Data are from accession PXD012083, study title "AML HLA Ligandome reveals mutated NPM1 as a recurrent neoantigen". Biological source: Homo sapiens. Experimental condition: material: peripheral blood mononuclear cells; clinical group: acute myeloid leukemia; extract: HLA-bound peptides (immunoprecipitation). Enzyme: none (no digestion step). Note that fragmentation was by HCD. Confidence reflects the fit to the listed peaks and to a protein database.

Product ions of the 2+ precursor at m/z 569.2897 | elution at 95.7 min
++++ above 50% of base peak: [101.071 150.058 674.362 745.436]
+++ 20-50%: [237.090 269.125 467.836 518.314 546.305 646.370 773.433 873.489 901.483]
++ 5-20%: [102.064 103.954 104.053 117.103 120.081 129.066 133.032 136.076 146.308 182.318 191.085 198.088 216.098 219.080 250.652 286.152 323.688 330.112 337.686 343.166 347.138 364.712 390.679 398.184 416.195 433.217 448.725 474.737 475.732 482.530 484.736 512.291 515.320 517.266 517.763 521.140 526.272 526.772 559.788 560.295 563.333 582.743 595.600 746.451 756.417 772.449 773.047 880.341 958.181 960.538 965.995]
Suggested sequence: ERFLQVQSM
Match confidence: almost certain, 99%
Runners-up: none
Elemental formula: C49H80N14O15S | Theoretical neutral mass: 1136.5648 Da | Share of listed intensity explained: 63% | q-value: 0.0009 | Protein: Dedicator of cytokinesis protein 2 (DOCK2, Q92608) | Neutral mass: 1136.565 Da | Residues the ladder does not order: E1-R2
Assigned peaks:
b5 674.36
a6 745.44
y1 150.06
Q immonium 101.07
b4 546.31
y2 237.09
b6 773.43
a5 646.37
b2-NH3 269.13
a7 873.49
b7 901.48
b3 433.22
b2 286.15
precursor-H2O^2 560.30
M immonium 104.05
b3-NH3 416.20
QS internal 216.10
QS-H2O internal 198.09
F immonium 120.08
y3-H2O 347.14
b5^2 337.69
y2-H2O 219.08
b6-NH3 756.42